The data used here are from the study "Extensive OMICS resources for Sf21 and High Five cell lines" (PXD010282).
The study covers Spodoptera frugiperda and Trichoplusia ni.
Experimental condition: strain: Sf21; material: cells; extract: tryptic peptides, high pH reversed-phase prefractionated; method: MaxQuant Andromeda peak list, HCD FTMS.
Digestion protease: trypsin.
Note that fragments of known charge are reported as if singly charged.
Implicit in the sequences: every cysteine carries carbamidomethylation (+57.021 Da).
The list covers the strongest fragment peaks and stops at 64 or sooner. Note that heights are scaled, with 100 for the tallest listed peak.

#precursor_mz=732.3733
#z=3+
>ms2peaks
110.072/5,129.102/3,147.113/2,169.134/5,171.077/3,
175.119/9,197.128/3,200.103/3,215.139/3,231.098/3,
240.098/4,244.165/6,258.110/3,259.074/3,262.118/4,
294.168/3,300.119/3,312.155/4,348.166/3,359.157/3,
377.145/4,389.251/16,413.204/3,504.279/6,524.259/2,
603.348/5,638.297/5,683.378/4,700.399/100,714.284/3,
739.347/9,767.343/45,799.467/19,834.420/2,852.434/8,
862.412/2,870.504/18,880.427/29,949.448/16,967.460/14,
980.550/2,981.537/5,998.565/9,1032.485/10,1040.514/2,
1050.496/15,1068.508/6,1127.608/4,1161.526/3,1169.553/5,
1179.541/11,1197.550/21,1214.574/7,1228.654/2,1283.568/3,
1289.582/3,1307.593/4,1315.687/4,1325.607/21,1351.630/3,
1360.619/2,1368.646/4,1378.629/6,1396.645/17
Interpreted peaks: y1 at 175.12, y3 at 389.25, y4 at 504.28, y5 at 603.35, y6 at 700.40, y7 at 799.47, y8 at 870.50, y9 at 998.57, y10 at 1127.61, y11 at 1228.65, y12 at 1315.69, b2 at 294.17, b4 at 524.26, b5 at 638.30, b6 at 767.34, b7 at 880.43, b8 at 967.46, b9 at 1068.51, b10 at 1197.55, b11 at 1325.61, b12 at 1396.65, y6-NH3 at 683.38, y9-H2O at 980.55, y9-NH3 at 981.54, b7-H2O at 862.41, b8-H2O at 949.45, b9-H2O at 1050.50, b10-H2O at 1179.54, b11-H2O at 1307.59, b12-H2O at 1378.63, a6 at 739.35, a7 at 852.43, a9 at 1040.51, a10 at 1169.55, a12 at 1368.65, internal-VP-CO at 169.13, internal-VP at 197.13, internal-QA at 200.10, internal-TL at 215.14, internal-TE at 231.10, internal-EQ-H2O at 240.10, internal-EQ at 258.11, internal-PVD at 312.16, internal-TEQ at 359.16, internal-PVDT at 413.20, H immonium at 110.07
Best match: HRTENEISTEQAVPVDTLR (0.99)
Modified residues: none
Formula: C91H151N29O34
Precursor error: +0.1 ppm
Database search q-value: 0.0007
Stretches of unproven order: H1-R2, T3-E4, T17-L18